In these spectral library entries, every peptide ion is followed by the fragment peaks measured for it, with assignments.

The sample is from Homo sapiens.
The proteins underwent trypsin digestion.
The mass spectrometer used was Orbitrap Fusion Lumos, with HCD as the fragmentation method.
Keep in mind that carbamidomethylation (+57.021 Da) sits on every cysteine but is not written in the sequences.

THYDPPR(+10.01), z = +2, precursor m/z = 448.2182
peak 379.23 100 y_3
peak 239.11 33 b_2
peak 185.13 23 y_1
peak 136.08 16 immonium Y
peak 195.09 15
peak 657.32 14 y_5
peak 167.09 10
peak 397.70 10 y_6²⁺
peak 222.09 9
peak 137.12 9
peak 129.10 8
peak 517.21 7 b_4
peak 416.16 7 internal HYD
peak 361.22 7
peak 110.07 7 immonium H
peak 426.25 7
peak 731.45 6
peak 362.03 6
peak 211.12 5 a_2
peak 166.06 5
peak 175.12 5
peak 402.18 5 b_3
peak 527.29 5
peak 378.23 4
peak 369.70 4
peak 147.11 4
peak 221.10 4 b_2-H2O
peak 630.29 4
peak 644.42 3
peak 223.11 3
peak 357.25 3
peak 361.03 3
peak 641.34 3
peak 494.26 3 y_4
peak 212.10 3
peak 439.23 3
peak 130.09 3
peak 282.18 3 y_2
peak 120.08 3
peak 454.24 3
peak 155.13 3
peak 571.31 3
peak 279.13 3
peak 583.29 2
peak 768.38 2
peak 398.15 2
peak 205.92 2
peak 360.69 2
peak 159.08 2
peak 173.13 2
peak 273.13 2 internal HY-CO
peak 436.24 2
peak 193.11 2
peak 357.91 2
peak 204.08 2
peak 525.27 2
peak 508.24 2
peak 730.44 2
peak 360.03 2
peak 589.32 2
peak 301.13 2 internal HY
peak 738.39 2
peak 131.08 2
peak 598.32 2
Reliability: near certain

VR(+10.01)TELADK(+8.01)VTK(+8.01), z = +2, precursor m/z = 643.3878
peak 795.43 100 b_7
peak 256.18 92 y_2
peak 634.39 76 p-H2O²⁺
peak 1030.62 75 b_9
peak 931.55 67 b_8
peak 515.81 47 b_9²⁺
peak 137.12 44 y_1-H2O
peak 562.82 39
peak 625.31 39
peak 129.10 38
peak 1002.62 36 a_9
peak 316.15 36
peak 155.13 31 y_1
peak 491.36 30 y_4
peak 210.03 29
peak 1083.50 28
peak 680.41 28 b_6
peak 506.80 27 b_9-H2O²⁺
peak 576.43 22
peak 603.92 22
peak 813.46 21
peak 417.25 20
peak 1012.60 19 b_9-H2O
peak 572.53 19
peak 355.24 18 y_3
peak 594.62 18
peak 130.09 18
peak 501.81 18
peak 147.11 17
peak 515.42 17
peak 1036.47 17
peak 608.47 17
peak 566.82 16
peak 238.16 16 y_2-H2O
peak 178.05 16
peak 552.33 15
peak 175.11 13
peak 574.43 13
peak 136.08 13
peak 525.83 13
peak 525.70 13
peak 422.29 13
peak 525.93 13
peak 1084.52 13
peak 589.77 13
peak 576.33 13
peak 203.10 12
peak 666.40 12
peak 1149.67 12
peak 536.14 12
peak 566.33 12 b_10²⁺
peak 137.10 12
peak 149.91 12
peak 551.08 11
peak 588.34 11
peak 575.34 11
peak 579.82 11
peak 544.24 11
peak 185.09 11
peak 912.41 11
peak 173.13 11
peak 1131.68 11 b_10
peak 882.41 10
peak 1029.62 10
Reliability: near certain

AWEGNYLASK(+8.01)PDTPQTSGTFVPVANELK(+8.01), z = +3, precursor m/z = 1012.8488
peak 778.46 100 y_7
peak 258.12 34 b_2
peak 877.52 24 y_8
peak 1182.66 24 y_11
peak 1269.69 22 y_12
peak 1024.59 20 y_9
peak 1370.74 17 y_13
peak 230.13 17 a_2
peak 1158.63 16 y_22²⁺
peak 187.09 16
peak 1595.86 15 y_15
peak 1102.08 13 y_21²⁺
peak 309.20 12
peak 721.30 12 b_6
peak 1325.69 12 y_25²⁺
peak 1908.98 12 y_18
peak 582.33 11 y_5
peak 1066.57 11 y_20²⁺
peak 226.12 10 internal PQ
peak 511.25 9 internal PVANE
peak 1390.21 9 y_26²⁺
peak 817.36 9 b_7-NH3
peak 1125.64 9 y_10
peak 777.46 9
peak 1023.04 9 y_19²⁺
peak 541.21 8 b_5-NH3
peak 1441.69 8 b_13
peak 954.99 8 y_18²⁺
peak 1023.56 8
peak 1240.16 8 y_23²⁺
peak 704.27 7 b_6-NH3
peak 741.37 7
peak 159.09 7 immonium W
peak 676.27 7
peak 1329.64 7
peak 387.17 7 b_3
peak 888.40 7
peak 1481.80 7
peak 761.42 6 y_7-NH3
peak 444.19 6 b_4
peak 137.12 6 y_1-H2O
peak 798.42 6 y_15²⁺
peak 1093.07 6 y_21-H2O²⁺
peak 1131.54 6
peak 624.33 6 internal PVANEL
peak 224.15 6 internal SK(+8.01)
peak 608.31 5
peak 1267.64 5
peak 331.11 5
peak 1149.61 5 y_22-H2O²⁺
peak 178.22 5
peak 1083.54 5
peak 1354.66 5
peak 136.08 5 immonium Y
peak 132.08 5
peak 1442.71 5
peak 631.28 5
peak 605.25 5
peak 1003.48 5
peak 268.21 5 y_2
peak 937.46 5
peak 1229.59 4
peak 789.38 4
peak 1424.68 4
Reliability: near certain